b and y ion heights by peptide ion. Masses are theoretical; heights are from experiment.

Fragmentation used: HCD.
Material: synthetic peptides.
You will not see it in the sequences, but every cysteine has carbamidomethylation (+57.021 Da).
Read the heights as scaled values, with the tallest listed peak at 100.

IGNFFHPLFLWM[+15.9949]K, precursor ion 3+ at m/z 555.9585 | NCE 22
'171.113': 10 (b(2))
'285.156': 2 (b(3))
'358.679': 1 (b(6)++)
'432.224': 1 (b(4))
'463.748': 1 (b(8)++)
'475.762': 7 (y(7)++)
'544.292': 3 (y(8)++)
'617.826': 8 (y(9)++)
'691.360': 10 (y(10)++)
'716.352': 5 (b(6))
'740.380': 3 (y(5))
'748.381': 41 (y(11)++)
'776.892': 100 (y(12)++)
'950.517': 5 (y(7))
'1087.576': 1 (y(8))

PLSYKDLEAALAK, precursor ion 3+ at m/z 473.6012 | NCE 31
'147.113': 59 (y(1))
'211.144': 41 (b(2))
'218.150': 47 (y(2))
'298.176': 13 (b(3))
'331.234': 20 (y(3))
'352.684': 17 (b(6)++)
'402.271': 22 (y(4))
'461.239': 6 (b(4))
'473.308': 100 (y(5))
'479.782': 44 (y(9)++)
'509.266': 17 (b(9)++)
'544.785': 10 (b(10)++)
'561.314': 17 (y(10)++)
'601.327': 4 (b(11)++)
'602.351': 39 (y(6))
'604.830': 79 (y(11)++)
'661.372': 65 (y(12)++)
'715.435': 25 (y(7))
'817.445': 4 (b(7))
'830.462': 40 (y(8))
'958.557': 19 (y(9))
'1088.562': 15 (b(10))

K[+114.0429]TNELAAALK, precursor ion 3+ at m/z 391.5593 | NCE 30
'147.113': 31 (y(1))
'237.158': 5 (y(5)++)
'260.197': 31 (y(2))
'294.143': 3 (b(4)++)
'331.234': 29 (y(3))
'344.193': 10 (b(2))
'402.271': 51 (y(4))
'458.236': 20 (b(3))
'473.308': 100 (y(5))
'586.392': 21 (y(6))
'587.278': 58 (b(4))
'700.362': 10 (b(5))
'715.435': 7 (y(7))
'771.400': 3 (b(6))
'829.478': 3 (y(8))

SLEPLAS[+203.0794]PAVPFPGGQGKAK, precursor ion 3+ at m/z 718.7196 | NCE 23
'147.113': 1 (y(1))
'201.123': 64 (b(2))
'330.166': 37 (b(3))
'371.714': 10 (y(8)++)
'493.775': 15 (y(10)++)
'611.340': 11 (b(6))
'627.354': 8 (y(13)++)
'742.421': 13 (y(8))
'772.409': 6 (y(14)++)
'807.928': 2 (y(15)++)
'912.996': 100 (y(17)++)
'969.004': 4 (b(18)++)
'977.518': 22 (y(18)++)
'986.542': 23 (y(10))
'1253.700': 8 (y(13))